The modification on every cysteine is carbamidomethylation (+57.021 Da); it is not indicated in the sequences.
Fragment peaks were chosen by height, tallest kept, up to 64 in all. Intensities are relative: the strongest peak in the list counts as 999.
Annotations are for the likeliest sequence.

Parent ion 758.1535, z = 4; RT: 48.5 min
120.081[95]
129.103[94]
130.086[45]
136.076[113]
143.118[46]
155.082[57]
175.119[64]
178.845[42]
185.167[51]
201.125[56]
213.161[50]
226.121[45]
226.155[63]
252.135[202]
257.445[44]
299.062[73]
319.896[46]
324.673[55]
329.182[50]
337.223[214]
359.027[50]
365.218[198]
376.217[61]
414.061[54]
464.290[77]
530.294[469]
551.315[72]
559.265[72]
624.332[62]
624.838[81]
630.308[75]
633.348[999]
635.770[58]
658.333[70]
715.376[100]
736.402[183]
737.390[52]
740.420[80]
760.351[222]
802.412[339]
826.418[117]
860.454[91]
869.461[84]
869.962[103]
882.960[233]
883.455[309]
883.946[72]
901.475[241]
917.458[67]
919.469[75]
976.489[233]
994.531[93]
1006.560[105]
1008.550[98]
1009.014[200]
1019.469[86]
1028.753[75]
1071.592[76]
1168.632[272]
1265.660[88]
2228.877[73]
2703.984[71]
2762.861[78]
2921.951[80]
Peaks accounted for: 376.217 is y3, 530.294 is y5, 715.376 is y7, 802.412 is y8, 901.475 is y9, 1071.592 is y11, 1168.632 is y12, 1265.660 is y13, 633.348 is y13^2, 559.265 is b5, 630.308 is b6, 1019.469 is b9, 826.418 is b14^2, 882.960 is b15^2, 129.103 is y1-H2O, 130.086 is y1-NH3, 883.455 is y9-H2O, 624.332 is y13-H2O^2, 624.838 is y13-NH3^2, 155.082 is internal PG, 185.167 is internal IV-CO, 213.161 is internal IV, 226.121 is internal QP, 252.135 is internal PPG, 365.218 is internal LPPG, 464.290 is internal PPGIV, 136.076 is immonium Y
Proposed peptides:
- GRMDVAEPYKVYQ(deam)LLPPGIVSGQPGTQK [highly likely, 85%]
Modifications: deamidation on Q13
Theoretical neutral mass: 3028.5692 Da
Precursor error: +5.2 ppm
Organism: Homo sapiens

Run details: This one is from Homo sapiens. Protease: trypsin. The technique used to fragment the peptides was HCD.